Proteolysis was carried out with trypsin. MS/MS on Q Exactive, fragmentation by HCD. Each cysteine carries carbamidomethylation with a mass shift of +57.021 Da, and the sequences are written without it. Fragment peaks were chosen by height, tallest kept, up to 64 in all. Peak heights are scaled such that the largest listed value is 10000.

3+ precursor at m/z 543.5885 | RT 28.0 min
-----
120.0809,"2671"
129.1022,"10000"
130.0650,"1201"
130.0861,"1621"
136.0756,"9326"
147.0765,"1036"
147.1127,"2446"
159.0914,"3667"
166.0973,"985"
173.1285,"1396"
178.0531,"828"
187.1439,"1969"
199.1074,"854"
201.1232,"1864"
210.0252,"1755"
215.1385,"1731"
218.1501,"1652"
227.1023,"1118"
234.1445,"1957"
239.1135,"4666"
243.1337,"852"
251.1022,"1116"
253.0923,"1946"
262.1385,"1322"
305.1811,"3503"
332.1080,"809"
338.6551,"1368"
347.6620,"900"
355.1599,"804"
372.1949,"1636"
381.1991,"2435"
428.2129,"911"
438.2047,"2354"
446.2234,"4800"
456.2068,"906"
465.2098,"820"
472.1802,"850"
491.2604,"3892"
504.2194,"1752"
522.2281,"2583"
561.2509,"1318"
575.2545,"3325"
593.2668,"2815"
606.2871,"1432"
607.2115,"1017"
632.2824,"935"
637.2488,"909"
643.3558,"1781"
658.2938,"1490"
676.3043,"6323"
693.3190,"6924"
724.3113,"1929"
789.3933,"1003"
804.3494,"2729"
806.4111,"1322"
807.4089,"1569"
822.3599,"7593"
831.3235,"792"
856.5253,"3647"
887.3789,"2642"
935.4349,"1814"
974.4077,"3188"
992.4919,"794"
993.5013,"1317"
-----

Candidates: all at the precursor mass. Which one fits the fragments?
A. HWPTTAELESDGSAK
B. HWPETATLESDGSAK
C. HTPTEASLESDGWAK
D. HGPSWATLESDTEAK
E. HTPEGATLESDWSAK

Chosen: E (HTPEGATLESDWSAK). Matches among the b and y ions: 4 for A, 3 for B, 3 for C, 2 for D and 12 for E.

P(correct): 99%
Fragment ions: y1 +K 147.1127 | y2 +A 218.1501 | y3 +S 305.1811 | y4 +W 491.2604 | y5 +D 606.2871 | y6 +S 693.3190 | y7 +E 822.3599 | b2 +HT 239.1135 | b4 +PE 465.2098 | b5 +G 522.2281 | b6 +A 593.2668 | b7(2+) +T 347.6620 | y1-H2O 129.1022 | y1-NH3 130.0861 | y2-NH3 201.1232 | y7-H2O 804.3494 | b5-H2O 504.2194 | b6-H2O 575.2545 | b7-H2O 676.3043 | b7-H2O(2+) 338.6551 | b8-H2O 789.3933 | internal TL-CO 187.1439 | internal TP 199.1074 | internal TL 215.1385 | internal PE 227.1023 | internal LE 243.1337 | internal ESD 332.1080 | internal PEGA 355.1599 | internal PEGAT 456.2068 | imm(W) 159.0914
Apparently also in the isolation window: ISYYDPDSK/2 at m/z 544.25, with y2 234.1445 | y4 446.2234 | y5 561.2509 | y6 724.3113 | y7 887.3789 | y8 974.4077